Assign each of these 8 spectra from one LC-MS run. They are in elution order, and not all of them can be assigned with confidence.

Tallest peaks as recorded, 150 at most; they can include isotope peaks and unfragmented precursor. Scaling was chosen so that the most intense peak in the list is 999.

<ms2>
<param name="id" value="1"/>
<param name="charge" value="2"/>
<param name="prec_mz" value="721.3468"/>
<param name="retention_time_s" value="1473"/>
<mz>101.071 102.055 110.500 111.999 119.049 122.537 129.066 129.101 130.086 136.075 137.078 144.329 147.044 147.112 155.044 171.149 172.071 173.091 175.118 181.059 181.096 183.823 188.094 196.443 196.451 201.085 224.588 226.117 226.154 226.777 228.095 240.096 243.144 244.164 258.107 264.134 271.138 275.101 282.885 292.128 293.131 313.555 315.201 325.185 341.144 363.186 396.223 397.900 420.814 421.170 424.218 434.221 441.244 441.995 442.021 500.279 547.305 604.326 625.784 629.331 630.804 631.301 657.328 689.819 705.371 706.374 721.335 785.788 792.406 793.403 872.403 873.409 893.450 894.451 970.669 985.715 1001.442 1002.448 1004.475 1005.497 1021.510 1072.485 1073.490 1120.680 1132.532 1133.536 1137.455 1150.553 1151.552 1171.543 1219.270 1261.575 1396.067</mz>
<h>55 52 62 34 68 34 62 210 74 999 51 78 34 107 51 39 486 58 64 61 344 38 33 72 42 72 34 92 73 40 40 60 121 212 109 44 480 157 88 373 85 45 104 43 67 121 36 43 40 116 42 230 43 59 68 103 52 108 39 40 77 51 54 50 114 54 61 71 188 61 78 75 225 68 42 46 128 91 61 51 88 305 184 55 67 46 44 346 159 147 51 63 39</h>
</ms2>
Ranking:
1. YQEQTSTGIASEK, probability 99%
Calculated monoisotopic mass: 1440.6733 Da
Precursor mass error: +4.0 ppm
From protein: IkappaB kinase (IKBKB, A0A671YHB7)
Location: 498-510
Stretches of unproven order: Y1-Q2, S11-E12
Identified fragments: 136.08 (imm. Y), 292.13 (b2), 1150.55 (y11), 434.22 (y4), 893.45 (y9), 129.10 (y1-H2O), 792.41 (y8), 1151.55 (y11 isotope), 275.10 (b2-NH3), 363.19 (y3), 421.17 (b3), 705.37 (y7), 258.11 (int(QE)), 604.33 (y6), 147.11 (y1), 1021.51 (y10), 293.13 (b2 isotope), 630.80 (y12-H2O²⁺), 130.09 (y1-NH3), 894.45 (y9 isotope), 1132.53 (y11-H2O), 1261.58 (y12-NH3), 793.40 (y8 isotope), 1004.48 (y10-NH3), 721.34 (prec²⁺), 240.10 (int(QE-H2O)), 101.07 (imm. Q), 706.37 (y7 isotope), 547.31 (y5), 102.06 (imm. E), 137.08 (imm. Y isotope), 631.30 (y12-H2O²⁺ isotope), 1133.54 (y11-H2O isotope), 264.13 (a2)

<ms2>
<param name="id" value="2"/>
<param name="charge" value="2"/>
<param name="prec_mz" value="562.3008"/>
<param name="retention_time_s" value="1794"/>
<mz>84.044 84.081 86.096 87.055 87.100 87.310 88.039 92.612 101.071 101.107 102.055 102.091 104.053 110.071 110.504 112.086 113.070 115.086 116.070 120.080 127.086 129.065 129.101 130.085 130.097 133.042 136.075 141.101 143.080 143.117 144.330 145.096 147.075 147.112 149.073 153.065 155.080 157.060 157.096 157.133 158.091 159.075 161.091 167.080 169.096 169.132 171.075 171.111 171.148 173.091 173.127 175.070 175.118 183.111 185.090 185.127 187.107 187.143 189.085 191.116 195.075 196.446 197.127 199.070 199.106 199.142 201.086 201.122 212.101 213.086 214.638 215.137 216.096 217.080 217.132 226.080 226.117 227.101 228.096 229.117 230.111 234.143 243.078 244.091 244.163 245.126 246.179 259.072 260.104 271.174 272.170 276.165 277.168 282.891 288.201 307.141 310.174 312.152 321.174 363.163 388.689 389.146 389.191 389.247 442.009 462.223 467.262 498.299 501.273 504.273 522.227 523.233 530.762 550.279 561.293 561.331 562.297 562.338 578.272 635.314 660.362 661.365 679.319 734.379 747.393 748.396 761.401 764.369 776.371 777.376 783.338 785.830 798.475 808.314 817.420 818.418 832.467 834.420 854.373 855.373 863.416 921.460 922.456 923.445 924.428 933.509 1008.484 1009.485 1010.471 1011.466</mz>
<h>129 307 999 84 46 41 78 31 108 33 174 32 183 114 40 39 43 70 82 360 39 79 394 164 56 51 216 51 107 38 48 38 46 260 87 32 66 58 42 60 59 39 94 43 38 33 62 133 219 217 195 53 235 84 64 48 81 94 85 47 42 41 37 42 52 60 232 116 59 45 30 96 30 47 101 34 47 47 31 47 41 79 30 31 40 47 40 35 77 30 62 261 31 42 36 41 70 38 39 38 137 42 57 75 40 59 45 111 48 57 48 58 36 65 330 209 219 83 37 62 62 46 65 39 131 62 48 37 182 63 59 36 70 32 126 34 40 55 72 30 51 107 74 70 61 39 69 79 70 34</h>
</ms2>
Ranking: no reliable match

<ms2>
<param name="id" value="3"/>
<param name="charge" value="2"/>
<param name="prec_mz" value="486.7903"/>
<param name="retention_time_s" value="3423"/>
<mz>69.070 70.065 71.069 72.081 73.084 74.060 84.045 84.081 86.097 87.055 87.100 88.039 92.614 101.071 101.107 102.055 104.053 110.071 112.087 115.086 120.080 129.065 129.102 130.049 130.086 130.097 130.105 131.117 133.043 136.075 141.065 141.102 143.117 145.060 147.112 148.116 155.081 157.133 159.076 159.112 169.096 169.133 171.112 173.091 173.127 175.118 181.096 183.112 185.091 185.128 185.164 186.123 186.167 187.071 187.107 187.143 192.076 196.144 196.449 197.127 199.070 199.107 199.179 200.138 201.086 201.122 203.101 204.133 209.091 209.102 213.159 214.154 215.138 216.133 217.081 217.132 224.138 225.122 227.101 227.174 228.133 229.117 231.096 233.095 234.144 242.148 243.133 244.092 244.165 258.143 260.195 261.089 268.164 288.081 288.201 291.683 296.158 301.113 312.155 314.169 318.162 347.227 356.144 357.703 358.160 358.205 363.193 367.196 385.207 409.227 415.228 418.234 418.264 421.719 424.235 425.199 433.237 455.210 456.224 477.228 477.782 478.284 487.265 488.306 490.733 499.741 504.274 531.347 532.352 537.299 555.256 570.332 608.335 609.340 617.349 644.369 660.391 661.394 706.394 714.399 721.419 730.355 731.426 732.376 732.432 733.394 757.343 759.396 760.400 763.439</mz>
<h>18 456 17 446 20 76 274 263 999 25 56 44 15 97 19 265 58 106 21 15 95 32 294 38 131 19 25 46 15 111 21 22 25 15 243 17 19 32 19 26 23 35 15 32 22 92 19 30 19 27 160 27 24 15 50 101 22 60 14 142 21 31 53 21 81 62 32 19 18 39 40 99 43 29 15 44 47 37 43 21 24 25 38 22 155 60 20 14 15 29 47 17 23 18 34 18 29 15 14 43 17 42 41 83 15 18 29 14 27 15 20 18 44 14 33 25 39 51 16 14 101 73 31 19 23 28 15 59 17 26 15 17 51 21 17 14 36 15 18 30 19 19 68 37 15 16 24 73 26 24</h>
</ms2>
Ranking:
1. QLAELAISK, probability 99%
Calculated monoisotopic mass: 971.5651 Da
Precursor mass error: +0.9 ppm
From protein: Coatomer subunit beta' (COPB2, A0A671Z3D3)
Location: 672-680
Stretches of unproven order: Q1-L2
Identified fragments: 86.10 (imm. L/I), 129.10 (y1-H2O), 84.05 (imm. E-H2O), 102.06 (imm. E), 84.08 (imm. K-NH3), 147.11 (y1), 234.14 (y2), 130.09 (y1-NH3), 477.78 (prec-H2O²⁺), 214.15 (a2), 101.07 (a1), 357.70 (y7-NH3²⁺), 478.28 (prec-H2O²⁺ isotope), 731.43 (y7), 201.12 (y4-NH3²⁺), 242.15 (b2), 531.35 (y5), 87.10 (imm. L/I isotope), 608.34 (b6-H2O), 224.14 (b2-H2O), 418.26 (y4), 314.17 (int(LAE)), 347.23 (y3), 225.12 (b2-NH3), 660.39 (y6), 714.40 (y7-NH3), 216.13 (y2-H2O), 296.16 (b3-NH3), 385.21 (int(AELA)), 537.30 (b5-H2O), 425.20 (b4-NH3), 609.34 (b6-H2O isotope), 721.42 (b7-H2O), 101.11 (imm. K), 358.21 (y7-NH3²⁺ isotope), 532.35 (y5 isotope), 148.12 (y1 isotope), 661.39 (y6 isotope), 732.43 (y7 isotope)

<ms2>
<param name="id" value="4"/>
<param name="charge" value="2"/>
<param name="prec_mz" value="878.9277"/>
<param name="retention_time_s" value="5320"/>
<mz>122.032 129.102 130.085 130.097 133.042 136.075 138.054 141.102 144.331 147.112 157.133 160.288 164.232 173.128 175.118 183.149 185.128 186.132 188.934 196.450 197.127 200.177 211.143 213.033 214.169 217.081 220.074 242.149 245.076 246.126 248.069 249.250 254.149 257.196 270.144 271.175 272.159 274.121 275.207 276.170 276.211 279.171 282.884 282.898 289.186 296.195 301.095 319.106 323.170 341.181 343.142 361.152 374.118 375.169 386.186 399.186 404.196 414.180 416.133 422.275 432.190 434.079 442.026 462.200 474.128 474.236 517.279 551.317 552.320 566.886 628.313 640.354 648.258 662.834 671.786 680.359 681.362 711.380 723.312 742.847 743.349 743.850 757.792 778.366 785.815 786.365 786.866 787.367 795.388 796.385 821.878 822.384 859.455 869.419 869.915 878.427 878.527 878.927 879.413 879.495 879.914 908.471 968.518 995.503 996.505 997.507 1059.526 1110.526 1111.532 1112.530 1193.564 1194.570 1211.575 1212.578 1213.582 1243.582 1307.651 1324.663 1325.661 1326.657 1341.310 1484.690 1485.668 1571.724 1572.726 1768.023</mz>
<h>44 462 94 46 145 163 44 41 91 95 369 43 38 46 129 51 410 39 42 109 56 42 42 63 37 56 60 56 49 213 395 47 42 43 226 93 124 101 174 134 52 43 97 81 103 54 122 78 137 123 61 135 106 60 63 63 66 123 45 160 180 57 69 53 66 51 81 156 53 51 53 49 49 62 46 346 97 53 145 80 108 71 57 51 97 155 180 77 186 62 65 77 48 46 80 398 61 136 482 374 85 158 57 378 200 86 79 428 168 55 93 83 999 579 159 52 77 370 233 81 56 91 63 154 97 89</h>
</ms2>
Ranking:
1. ALSC[Carbamidomethyl]PGQPSNC[Carbamidomethyl]VTIPR, probability 80%
Identified fragments: 1211.58 (y11-NH3), 1212.58 (y11-NH3 isotope), 185.13 (b2), 157.13 (a2), 432.19 (b4), 786.87 (y14²⁺), 1213.58 (y11-NH3 2nd isotope), 133.04 (imm. C(cam)), 878.93 (prec²⁺), 361.15 (int(LSC[Carbamidomethyl])), 175.12 (y1), 272.16 (b3), 414.18 (b4-H2O), 743.35 (y13²⁺), 869.92 (prec-H2O²⁺), 1307.65 (y12-H2O), 787.37 (y14²⁺ isotope), 743.85 (y13²⁺ isotope), 404.20 (a4), 1485.67 (b14), 343.14 (int(LSC[Carbamidomethyl]-H2O)), 474.24 (int(C[Carbamidomethyl]VTI)), 254.15 (b3-H2O), 186.13 (b2 isotope)

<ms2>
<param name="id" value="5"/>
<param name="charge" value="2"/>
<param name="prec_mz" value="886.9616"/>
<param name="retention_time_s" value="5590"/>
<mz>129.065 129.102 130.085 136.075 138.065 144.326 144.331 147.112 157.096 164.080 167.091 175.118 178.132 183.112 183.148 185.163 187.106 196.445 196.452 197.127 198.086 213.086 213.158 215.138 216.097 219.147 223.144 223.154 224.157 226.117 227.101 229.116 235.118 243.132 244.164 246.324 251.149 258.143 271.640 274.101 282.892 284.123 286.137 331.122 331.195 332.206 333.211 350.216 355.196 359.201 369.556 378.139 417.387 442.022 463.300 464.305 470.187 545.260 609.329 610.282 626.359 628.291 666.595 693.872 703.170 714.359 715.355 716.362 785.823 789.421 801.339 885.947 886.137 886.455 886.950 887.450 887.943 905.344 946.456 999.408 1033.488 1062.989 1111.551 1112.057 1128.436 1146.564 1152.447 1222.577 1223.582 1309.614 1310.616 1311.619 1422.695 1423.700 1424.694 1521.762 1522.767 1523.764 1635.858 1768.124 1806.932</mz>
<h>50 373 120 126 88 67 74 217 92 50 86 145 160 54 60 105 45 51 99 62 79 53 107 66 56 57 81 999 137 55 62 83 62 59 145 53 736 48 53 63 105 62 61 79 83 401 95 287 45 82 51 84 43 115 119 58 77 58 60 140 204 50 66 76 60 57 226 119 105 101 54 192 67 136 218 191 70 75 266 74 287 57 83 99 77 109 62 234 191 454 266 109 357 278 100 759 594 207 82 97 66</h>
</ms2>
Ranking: no peptide assigned

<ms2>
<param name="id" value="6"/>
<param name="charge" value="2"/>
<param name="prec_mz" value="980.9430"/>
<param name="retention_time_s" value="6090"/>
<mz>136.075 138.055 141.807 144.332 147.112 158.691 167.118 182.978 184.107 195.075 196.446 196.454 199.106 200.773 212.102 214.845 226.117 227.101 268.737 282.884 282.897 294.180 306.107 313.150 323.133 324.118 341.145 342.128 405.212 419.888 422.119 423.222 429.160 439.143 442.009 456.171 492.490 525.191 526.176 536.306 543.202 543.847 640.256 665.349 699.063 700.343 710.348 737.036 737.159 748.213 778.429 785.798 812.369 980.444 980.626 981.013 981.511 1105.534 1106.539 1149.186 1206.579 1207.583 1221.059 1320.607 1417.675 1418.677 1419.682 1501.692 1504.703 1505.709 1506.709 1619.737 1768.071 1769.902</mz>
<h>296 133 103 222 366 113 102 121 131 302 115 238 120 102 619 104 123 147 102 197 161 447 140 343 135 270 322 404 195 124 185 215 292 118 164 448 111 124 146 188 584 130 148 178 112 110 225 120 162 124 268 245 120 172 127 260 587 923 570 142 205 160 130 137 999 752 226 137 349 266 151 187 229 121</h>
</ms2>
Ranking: no peptide assigned

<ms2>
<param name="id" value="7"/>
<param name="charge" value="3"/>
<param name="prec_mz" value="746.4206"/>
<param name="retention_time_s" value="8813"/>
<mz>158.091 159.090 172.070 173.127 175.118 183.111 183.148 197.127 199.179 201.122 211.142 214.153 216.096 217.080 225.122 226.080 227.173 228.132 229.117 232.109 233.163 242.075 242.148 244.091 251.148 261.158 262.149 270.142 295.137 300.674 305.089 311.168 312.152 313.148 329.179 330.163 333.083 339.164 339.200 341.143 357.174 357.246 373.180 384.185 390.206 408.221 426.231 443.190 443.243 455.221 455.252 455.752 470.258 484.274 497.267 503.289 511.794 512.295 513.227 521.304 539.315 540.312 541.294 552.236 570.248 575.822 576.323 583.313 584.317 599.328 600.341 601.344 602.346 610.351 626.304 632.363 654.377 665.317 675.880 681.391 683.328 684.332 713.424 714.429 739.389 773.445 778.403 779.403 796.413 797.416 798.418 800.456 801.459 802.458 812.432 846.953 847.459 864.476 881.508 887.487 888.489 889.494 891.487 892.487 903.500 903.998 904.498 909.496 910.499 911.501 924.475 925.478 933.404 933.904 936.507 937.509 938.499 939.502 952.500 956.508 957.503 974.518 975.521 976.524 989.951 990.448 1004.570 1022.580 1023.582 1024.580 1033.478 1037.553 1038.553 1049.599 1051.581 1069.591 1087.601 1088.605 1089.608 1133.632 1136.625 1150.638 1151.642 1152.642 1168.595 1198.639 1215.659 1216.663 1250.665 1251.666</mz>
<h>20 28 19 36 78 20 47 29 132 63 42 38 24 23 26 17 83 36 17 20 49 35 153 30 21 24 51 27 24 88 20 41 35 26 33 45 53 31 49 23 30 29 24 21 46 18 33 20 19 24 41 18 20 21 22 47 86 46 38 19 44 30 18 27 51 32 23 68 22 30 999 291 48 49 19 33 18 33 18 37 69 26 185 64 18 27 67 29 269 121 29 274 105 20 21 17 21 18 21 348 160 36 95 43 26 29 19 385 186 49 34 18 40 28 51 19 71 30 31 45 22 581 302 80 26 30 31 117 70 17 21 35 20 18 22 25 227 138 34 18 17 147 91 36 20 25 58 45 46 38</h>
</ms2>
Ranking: no peptide assigned

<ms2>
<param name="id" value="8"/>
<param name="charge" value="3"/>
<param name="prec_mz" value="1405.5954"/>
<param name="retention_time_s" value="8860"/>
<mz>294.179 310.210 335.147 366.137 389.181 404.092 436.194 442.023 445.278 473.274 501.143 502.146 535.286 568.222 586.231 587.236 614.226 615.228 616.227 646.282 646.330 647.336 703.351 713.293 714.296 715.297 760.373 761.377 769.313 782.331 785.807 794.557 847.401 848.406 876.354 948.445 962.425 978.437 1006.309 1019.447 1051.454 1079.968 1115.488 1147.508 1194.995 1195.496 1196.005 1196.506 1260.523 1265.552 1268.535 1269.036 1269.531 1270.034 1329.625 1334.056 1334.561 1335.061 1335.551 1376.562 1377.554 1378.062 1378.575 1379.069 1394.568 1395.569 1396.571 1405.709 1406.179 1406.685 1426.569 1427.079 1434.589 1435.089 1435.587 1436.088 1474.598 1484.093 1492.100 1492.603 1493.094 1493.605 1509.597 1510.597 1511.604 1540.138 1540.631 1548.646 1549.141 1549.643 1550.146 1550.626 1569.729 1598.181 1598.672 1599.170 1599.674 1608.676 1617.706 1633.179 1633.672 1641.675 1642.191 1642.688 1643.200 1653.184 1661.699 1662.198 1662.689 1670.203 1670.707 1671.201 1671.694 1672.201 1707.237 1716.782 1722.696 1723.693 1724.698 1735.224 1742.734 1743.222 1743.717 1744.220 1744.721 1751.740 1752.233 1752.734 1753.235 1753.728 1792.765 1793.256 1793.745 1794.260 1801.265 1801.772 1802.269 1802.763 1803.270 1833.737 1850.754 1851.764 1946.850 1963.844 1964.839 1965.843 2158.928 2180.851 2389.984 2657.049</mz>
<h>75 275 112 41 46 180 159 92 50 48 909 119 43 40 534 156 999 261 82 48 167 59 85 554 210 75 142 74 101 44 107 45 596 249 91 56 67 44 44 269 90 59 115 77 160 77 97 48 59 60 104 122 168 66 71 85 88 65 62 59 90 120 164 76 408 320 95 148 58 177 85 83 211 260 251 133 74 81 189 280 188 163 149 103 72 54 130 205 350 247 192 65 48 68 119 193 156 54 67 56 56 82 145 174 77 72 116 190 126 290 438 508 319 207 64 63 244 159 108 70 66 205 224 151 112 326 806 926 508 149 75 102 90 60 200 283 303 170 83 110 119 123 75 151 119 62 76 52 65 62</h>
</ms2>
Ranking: no reliable match

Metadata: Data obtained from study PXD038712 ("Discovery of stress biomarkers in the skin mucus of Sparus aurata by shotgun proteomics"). Material from Sparus aurata was analysed. Sample details: material: skin mucus; treatment: repeated net-handling. Cleavage enzyme: trypsin. The mass spectrometer was Q Exactive.